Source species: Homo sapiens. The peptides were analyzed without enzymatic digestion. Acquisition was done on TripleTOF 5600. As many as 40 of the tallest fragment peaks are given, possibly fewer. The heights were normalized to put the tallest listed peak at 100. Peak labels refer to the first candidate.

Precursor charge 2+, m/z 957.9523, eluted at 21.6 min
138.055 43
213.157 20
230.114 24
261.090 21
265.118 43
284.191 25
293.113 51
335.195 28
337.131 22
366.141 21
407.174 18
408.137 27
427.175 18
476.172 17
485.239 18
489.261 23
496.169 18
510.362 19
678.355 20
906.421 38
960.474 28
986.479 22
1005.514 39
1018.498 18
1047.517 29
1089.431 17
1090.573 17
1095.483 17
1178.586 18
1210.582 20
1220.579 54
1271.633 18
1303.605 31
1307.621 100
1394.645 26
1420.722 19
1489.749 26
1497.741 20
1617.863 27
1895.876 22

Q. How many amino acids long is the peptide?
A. A total of 16 residues.

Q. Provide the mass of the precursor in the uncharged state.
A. 1913.890 Da, found by subtracting 1.00728 from the m/z and multiplying the difference by 2.

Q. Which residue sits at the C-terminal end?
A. Glutamate, written E.

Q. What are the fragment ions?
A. 906.421 y7, 1005.514 y8, 1220.579 y10, 1307.621 y11, 1420.722 y12, 293.113 b2, 408.137 b3, 1394.645 b12, 1489.749 y13-H2O, 265.118 a2

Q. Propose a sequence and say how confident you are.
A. YEDSLSSQVRTQMELE
Estimated confidence: firm

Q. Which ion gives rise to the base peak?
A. m/z 1307.621 is due to y11, that is, the last 11 residues (SSQVRTQMELE), charge 1+.

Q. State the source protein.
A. Integral membrane protein 2C (ITM2C, Q9NQX7), residues 100 to 115.